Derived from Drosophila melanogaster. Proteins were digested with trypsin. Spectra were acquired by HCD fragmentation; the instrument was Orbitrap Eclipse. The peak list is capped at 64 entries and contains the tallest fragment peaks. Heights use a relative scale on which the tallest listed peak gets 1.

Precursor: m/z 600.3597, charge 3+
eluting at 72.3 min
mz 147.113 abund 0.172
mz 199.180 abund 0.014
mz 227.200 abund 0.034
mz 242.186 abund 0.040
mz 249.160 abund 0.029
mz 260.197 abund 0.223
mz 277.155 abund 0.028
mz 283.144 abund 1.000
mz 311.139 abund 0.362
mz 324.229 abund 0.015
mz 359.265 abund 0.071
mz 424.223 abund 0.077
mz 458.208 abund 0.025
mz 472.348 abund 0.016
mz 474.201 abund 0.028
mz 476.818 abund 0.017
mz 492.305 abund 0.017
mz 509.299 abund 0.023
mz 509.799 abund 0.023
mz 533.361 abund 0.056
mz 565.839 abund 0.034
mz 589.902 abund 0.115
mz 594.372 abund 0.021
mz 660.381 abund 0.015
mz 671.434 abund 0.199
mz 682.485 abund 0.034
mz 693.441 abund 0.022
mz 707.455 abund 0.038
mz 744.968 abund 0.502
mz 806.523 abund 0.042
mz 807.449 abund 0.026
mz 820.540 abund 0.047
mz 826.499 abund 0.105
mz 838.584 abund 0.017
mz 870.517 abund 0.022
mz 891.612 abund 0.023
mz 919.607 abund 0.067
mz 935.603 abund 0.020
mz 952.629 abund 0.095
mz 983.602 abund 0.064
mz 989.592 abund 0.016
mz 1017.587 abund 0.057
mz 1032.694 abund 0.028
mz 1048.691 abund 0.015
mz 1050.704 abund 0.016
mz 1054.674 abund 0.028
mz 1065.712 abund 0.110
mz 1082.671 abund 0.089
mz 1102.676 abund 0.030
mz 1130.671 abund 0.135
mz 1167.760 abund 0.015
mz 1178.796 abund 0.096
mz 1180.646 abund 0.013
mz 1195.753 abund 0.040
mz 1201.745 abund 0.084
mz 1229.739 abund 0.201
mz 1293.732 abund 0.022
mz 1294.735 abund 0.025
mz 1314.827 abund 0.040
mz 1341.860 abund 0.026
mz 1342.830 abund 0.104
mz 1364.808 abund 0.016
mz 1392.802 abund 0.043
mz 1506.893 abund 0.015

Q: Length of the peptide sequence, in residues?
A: 14 amino acid residues.

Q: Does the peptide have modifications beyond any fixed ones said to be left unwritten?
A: No, none.

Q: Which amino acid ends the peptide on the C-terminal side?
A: K (lysine).

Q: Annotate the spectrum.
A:
mz,ion
283.144,a2
744.968,y12++
311.139,b2
260.197,y2
671.434,y11++
147.113,y1
589.902,y10++
1065.712,y9
826.499,y13++
1178.796,y10
952.629,y8
424.223,int. FYL
359.265,y3
533.361,y9++
242.186,y2-H2O
682.485,y6
249.160,int. YL-CO
474.201,int. YFY
277.155,int. YL
1341.860,y11
458.208,b3
935.603,y8-NH3
838.584,y7
476.818,y8++
472.348,y4
324.229,int. PIL
1048.691,y9-NH3

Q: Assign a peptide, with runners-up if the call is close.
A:
#1 FYFYLINRPILVLK (prob. 99%)

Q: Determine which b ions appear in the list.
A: b2 and b3.

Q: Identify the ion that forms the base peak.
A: The annotation at m/z 283.144 is a2, which stands for the first 2 residues (FY), charge 1+, minus CO.

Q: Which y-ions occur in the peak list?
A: y1, y2, y3, y4, y6, y7, y8, y9, y10, y11, y12 and y13.